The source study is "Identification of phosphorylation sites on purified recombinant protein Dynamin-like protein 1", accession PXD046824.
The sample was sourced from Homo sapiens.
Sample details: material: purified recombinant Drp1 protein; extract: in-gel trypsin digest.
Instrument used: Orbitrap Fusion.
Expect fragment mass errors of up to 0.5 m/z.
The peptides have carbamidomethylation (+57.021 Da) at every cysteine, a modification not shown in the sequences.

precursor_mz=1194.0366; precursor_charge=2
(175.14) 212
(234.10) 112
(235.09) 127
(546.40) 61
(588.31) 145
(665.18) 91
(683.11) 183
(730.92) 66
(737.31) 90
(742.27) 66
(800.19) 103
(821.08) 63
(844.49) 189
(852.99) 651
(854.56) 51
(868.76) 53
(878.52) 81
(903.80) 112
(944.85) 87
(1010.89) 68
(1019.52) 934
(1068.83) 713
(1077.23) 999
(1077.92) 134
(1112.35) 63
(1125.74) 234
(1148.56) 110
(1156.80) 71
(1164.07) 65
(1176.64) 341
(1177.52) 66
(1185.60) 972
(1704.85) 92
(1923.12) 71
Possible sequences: unassigned